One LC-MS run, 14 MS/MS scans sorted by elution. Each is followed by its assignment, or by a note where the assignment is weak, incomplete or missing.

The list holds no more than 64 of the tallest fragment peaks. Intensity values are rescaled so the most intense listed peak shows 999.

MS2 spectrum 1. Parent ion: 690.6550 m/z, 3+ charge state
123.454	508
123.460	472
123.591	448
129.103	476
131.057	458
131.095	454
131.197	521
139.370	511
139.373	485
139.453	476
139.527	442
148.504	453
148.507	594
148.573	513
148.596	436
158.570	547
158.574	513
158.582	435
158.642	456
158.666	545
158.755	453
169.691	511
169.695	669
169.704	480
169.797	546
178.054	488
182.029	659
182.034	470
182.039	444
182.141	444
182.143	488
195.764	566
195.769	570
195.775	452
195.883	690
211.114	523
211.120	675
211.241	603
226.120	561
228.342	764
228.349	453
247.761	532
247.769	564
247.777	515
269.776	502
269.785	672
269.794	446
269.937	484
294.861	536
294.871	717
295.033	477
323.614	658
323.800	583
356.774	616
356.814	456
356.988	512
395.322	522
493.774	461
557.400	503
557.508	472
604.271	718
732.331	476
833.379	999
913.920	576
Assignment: no peptide assigned

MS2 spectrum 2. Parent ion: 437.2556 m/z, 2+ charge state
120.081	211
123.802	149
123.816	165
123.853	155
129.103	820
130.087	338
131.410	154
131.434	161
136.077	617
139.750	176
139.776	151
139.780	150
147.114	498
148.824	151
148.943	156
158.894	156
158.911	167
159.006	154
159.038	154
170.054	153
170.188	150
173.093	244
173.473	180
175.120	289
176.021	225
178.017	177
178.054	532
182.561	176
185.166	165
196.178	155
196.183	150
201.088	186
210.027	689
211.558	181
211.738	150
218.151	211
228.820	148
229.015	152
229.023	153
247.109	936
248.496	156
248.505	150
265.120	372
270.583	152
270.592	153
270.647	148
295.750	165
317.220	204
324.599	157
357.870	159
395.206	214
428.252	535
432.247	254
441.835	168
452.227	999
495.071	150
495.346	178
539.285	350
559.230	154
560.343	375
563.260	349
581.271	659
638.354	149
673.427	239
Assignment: EAIKDVAK (95%)
Elemental formula: C38H68N10O13 | Bonds covered: 6 of 7 | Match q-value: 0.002
Fragment ions:
129.10  y1-H2O
130.09  y1-NH3
147.11  y1
173.09  a2
201.09  b2
218.15  y2
317.22  y3
428.25  precursor-H2O++
432.25  y4
539.29  b5-H2O
560.34  y5
638.35  b6-H2O
673.43  y6

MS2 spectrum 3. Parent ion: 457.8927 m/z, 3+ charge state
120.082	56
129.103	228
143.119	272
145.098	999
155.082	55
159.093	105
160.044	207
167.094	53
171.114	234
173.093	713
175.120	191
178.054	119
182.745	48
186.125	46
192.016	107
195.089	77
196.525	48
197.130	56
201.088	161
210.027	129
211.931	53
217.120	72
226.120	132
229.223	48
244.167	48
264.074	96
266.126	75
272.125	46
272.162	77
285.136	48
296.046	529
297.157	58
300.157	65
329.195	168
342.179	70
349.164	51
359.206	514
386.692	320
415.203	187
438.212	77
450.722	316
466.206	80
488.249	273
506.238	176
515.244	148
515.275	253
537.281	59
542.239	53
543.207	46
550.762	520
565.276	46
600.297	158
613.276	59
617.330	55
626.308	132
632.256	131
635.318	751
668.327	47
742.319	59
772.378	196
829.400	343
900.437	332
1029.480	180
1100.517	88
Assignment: unknown

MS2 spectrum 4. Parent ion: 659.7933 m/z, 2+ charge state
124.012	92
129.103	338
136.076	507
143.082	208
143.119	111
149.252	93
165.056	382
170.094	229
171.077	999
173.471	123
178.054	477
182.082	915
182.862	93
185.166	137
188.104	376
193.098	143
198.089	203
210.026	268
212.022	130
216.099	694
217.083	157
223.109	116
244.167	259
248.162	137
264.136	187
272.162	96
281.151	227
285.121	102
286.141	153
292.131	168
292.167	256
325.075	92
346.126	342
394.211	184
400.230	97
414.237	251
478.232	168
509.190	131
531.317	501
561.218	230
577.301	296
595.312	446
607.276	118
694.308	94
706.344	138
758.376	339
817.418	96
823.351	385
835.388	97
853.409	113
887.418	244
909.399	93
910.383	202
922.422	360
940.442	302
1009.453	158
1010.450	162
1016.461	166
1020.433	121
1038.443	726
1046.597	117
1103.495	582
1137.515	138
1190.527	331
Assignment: no reliable match

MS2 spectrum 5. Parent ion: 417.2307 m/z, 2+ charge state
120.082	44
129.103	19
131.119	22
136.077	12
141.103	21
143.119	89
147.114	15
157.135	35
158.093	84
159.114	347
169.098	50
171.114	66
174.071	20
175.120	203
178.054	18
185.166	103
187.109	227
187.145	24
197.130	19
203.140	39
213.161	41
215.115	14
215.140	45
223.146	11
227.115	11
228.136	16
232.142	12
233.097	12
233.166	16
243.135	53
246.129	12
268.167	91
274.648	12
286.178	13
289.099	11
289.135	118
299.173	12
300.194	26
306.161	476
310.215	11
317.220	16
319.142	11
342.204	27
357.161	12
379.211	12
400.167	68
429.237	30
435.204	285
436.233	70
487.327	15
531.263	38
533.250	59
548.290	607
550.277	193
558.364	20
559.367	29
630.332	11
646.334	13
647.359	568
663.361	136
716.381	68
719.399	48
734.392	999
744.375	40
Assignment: VSVIEMR (98%)
Elemental formula: C35H64N10O11S | Bonds covered: 6 of 6 | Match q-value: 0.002
Fragment ions:
158.09  y1-NH3
159.11  a2
169.10  b2-H2O
175.12  y1
185.17  VI-CO internal
187.11  b2
213.16  VI internal
215.14  IE-CO internal
243.14  IE internal
268.17  b3-H2O
274.65  y4++
286.18  b3
289.14  y2-NH3
300.19  SVI internal
306.16  y2
342.20  VIE internal
429.24  SVIE internal
435.20  y3
531.26  y4-NH3
548.29  y4
630.33  y5-NH3
647.36  y5
716.38  y6-H2O
734.39  y6

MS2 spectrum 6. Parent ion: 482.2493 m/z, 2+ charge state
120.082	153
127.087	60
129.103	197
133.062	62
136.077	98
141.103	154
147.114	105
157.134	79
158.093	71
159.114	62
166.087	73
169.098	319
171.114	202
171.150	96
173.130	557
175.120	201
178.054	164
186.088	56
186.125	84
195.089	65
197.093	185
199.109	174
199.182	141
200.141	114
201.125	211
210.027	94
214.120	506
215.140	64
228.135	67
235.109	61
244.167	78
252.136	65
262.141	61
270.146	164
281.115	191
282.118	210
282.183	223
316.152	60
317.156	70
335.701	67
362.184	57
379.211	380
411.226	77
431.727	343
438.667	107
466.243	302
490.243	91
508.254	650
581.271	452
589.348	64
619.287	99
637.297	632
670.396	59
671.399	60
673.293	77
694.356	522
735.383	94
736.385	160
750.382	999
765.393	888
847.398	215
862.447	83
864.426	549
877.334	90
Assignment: TPALDSFGR (99%)
Elemental formula: C42H66N12O14 | Bonds covered: 7 of 8 | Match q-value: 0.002
Fragment ions:
120.08  F immonium
158.09  y1-NH3
171.11  a2
175.12  y1
199.11  b2
252.14  b3-H2O
270.15  b3
282.18  PAL internal
316.15  LDS internal
362.18  y3-NH3
379.21  y3
431.73  y8++
466.24  y4
581.27  y5
694.36  y6
765.39  y7
862.45  y8

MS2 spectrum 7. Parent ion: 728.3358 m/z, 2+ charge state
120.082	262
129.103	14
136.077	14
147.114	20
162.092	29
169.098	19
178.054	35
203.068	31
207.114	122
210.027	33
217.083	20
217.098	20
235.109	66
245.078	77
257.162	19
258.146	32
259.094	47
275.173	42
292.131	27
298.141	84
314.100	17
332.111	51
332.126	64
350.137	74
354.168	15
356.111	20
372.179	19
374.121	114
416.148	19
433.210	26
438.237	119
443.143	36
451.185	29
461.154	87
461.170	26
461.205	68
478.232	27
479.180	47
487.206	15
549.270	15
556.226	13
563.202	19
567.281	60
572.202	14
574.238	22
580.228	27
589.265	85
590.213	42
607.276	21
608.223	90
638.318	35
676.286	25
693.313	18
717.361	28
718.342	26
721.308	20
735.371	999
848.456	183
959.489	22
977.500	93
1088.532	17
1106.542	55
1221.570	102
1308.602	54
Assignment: no confident match

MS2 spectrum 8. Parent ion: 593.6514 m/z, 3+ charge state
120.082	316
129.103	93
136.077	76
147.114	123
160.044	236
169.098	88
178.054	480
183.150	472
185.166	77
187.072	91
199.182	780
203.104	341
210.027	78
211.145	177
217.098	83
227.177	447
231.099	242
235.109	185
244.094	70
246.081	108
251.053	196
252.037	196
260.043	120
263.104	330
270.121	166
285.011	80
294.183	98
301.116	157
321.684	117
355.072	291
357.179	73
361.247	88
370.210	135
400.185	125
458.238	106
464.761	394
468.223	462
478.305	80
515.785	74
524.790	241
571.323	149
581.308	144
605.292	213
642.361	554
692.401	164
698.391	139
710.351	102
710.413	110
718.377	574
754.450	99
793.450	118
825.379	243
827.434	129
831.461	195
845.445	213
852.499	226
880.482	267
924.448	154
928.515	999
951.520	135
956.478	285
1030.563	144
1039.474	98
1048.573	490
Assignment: no confident match

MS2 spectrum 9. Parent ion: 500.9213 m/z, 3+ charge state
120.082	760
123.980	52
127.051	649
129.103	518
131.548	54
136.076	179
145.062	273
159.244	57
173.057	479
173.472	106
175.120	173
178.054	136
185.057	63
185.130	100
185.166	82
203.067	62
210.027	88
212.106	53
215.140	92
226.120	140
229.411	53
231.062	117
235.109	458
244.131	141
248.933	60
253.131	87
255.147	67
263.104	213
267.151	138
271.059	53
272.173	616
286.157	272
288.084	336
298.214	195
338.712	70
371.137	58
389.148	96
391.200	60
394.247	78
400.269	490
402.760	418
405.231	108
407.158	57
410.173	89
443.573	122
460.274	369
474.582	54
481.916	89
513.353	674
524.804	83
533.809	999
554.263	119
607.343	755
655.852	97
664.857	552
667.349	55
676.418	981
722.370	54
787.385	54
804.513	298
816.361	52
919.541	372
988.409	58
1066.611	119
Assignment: unassigned

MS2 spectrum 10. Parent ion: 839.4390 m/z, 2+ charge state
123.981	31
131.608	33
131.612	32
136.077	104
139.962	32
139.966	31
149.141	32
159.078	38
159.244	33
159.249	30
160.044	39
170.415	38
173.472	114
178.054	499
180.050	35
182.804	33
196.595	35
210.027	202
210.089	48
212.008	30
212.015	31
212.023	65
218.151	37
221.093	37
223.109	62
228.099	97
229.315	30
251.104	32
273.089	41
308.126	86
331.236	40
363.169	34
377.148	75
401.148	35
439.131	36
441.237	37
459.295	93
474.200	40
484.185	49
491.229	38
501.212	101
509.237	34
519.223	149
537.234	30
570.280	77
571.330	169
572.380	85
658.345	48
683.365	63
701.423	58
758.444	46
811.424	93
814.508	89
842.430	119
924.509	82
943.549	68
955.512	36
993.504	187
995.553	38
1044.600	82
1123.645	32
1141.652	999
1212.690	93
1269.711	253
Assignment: not identified

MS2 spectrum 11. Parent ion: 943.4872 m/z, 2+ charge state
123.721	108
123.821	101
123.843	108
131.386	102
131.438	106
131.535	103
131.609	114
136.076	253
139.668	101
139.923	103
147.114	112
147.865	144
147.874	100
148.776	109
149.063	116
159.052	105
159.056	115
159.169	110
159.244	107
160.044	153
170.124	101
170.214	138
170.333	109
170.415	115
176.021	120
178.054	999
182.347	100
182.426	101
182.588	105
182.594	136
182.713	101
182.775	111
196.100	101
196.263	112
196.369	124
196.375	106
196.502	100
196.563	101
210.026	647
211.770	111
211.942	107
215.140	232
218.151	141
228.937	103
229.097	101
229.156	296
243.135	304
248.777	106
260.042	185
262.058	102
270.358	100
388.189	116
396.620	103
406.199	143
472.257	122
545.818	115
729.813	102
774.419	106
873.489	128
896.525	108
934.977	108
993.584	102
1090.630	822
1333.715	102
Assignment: none found

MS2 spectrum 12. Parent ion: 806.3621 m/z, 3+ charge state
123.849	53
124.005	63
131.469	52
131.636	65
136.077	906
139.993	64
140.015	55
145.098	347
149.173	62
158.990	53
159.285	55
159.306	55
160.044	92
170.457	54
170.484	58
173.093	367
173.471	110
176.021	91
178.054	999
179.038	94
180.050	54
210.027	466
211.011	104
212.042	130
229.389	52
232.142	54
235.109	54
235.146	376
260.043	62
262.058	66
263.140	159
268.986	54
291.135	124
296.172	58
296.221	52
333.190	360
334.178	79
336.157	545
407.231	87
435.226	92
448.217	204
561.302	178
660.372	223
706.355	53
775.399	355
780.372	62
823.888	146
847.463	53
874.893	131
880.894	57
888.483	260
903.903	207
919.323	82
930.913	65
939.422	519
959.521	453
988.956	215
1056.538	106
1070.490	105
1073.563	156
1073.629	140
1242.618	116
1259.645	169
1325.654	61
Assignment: no peptide assigned

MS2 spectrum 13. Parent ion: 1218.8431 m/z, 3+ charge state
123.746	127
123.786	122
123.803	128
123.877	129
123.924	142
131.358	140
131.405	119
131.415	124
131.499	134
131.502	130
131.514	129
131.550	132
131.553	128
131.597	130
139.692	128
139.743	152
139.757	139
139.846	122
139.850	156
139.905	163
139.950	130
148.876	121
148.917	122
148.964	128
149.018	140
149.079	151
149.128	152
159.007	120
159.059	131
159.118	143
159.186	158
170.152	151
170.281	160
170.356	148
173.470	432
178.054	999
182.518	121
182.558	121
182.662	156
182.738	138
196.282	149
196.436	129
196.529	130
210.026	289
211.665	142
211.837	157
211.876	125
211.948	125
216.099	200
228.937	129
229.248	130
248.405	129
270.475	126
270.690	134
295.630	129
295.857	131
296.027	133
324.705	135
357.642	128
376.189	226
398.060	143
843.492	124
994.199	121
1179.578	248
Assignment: unidentified

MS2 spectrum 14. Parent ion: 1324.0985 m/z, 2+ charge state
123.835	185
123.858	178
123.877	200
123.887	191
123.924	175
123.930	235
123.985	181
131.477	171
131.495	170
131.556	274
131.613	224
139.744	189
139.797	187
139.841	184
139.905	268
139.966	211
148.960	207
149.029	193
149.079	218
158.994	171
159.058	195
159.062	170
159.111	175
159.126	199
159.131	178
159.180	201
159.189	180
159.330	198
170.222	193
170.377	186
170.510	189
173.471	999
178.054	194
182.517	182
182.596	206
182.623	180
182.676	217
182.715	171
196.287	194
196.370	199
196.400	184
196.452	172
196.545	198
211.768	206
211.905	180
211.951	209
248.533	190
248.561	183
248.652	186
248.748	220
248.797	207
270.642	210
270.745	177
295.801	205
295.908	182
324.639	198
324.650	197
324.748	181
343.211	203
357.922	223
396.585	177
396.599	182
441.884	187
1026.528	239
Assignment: not identified

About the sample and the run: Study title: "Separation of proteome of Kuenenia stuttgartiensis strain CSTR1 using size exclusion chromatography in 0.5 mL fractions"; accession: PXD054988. Derived from Candidatus Kuenenia stuttgartensis. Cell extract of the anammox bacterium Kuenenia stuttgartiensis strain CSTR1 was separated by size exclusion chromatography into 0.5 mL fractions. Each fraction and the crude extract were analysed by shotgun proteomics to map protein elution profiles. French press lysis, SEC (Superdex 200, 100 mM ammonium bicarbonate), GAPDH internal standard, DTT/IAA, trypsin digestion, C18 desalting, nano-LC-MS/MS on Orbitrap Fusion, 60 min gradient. Sample details: run type: fraction series; strain: CSTR1; material: cell extract; extract: size exclusion fraction F17 (0.5 mL); fraction: F17. enzyme=trypsin. Spectra from Orbitrap Fusion, fragmentation method HCD.